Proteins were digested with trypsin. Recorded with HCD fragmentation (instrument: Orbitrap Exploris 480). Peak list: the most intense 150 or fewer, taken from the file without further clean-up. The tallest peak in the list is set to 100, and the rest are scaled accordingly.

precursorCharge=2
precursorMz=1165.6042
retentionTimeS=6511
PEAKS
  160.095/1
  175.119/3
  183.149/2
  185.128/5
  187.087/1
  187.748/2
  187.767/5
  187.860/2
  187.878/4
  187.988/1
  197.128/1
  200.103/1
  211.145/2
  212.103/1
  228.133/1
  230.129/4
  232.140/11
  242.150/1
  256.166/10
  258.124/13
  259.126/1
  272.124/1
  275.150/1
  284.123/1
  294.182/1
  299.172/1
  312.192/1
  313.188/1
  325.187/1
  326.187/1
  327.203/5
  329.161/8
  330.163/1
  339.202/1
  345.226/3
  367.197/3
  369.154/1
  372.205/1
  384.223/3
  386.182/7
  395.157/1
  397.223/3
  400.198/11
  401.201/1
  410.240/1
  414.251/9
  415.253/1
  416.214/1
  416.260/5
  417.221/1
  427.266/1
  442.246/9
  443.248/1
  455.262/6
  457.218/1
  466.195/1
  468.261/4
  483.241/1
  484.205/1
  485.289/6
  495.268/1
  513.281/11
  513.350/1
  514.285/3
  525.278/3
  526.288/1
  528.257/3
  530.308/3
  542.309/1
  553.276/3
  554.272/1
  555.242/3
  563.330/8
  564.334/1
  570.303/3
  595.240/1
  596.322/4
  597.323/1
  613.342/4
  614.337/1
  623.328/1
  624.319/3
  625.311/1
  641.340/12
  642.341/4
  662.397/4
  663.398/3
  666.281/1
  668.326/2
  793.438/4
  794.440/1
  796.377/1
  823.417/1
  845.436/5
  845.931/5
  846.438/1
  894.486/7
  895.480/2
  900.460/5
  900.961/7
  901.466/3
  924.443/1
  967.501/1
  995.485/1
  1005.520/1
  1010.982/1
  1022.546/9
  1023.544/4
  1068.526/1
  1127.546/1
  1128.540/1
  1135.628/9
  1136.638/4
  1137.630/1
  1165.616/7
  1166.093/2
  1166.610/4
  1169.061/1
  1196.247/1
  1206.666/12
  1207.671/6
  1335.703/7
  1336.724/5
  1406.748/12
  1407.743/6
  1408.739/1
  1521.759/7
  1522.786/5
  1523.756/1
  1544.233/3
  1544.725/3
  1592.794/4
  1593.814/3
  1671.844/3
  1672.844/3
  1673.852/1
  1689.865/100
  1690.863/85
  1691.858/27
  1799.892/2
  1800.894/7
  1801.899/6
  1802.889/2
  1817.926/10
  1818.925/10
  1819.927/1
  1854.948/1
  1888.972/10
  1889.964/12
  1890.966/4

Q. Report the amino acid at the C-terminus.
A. The residue is arginine (R).

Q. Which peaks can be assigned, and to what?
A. 175.119 is y1, 185.128 is b2, 200.103 is int. AQ, 230.129 is int. AW-CO, 232.140 is y2, 242.150 is int. LQ, 256.166 is b3, 258.124 is int. AW, 259.126 is int. AW 13C, 272.124 is int. AEA, 284.123 is int. PAD, 313.188 is int. ALQ, 329.161 is int. AAW, 330.163 is int. AAW 13C, 345.226 is y3, 386.182 is int. WAQ, 400.198 is int. AAWA, 401.201 is int. AAWA 13C, 414.251 is a4, 415.253 is a4 13C, 416.260 is y4, 442.246 is b4, 443.248 is b4 13C, 457.218 is int. AWAQ, 484.205 is int. PADAE, 485.289 is a5, 495.268 is b5-H2O, 513.281 is b5, 514.285 is b5 13C, 555.242 is int. PADAEA, 563.330 is y5, 564.334 is y5 13C, 613.342 is a6, 623.328 is b6-H2O, 624.319 is b6-NH3, 641.340 is b6, 642.341 is b6 13C, 662.397 is y6, 663.398 is y6 13C, 793.438 is y7, 794.440 is y7 13C, 845.436 is y16++, 845.931 is y16++ 13C, 846.438 is y16++ 13C2, 894.486 is y8, 900.460 is y17-H2O++, 900.961 is y17-H2O++ 13C, 901.466 is y17-H2O++ 13C2, 967.501 is a10, 995.485 is b10, 1005.520 is y9-NH3, 1022.546 is y9, 1023.544 is y9 13C, 1135.628 is y10, 1136.638 is y10 13C, 1206.666 is y11, 1207.671 is y11 13C, 1335.703 is y12, 1406.748 is y13, 1407.743 is y13 13C, 1408.739 is y13 13C2, 1521.759 is y14, 1592.794 is y15, 1671.844 is y16-H2O, 1672.844 is y16-H2O 13C, 1673.852 is y16-H2O 13C2, 1689.865 is y16, 1690.863 is y16 13C, 1691.858 is y16 13C2, 1800.894 is y17-NH3, 1801.899 is y17-NH3 13C, 1802.889 is y17-NH3 13C2, 1817.926 is y17, 1818.925 is y17 13C, 1819.927 is y17 13C2, 1888.972 is y18, 1889.964 is y18 13C, 1890.966 is y18 13C2

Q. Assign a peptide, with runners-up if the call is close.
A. LAAWAQPADAEALQTMVFAIGR
How sure: near certain

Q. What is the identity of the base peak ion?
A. For m/z 1689.865, the assignment is y16: the last 16 residues (PADAEALQTMVFAIGR), charge 1+.

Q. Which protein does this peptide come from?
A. Lysine--tRNA ligase (lysS, A1B1N2), residues 452 to 473.

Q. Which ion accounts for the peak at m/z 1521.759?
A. The signal at m/z 1521.759 corresponds to y14, namely the last 14 residues (DAEALQTMVFAIGR), charge 1+.

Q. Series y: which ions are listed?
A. y1, y2, y3, y4, y5, y6, y7, y8, y9, y10, y11, y12, y13, y14, y15, y16, y17 and y18.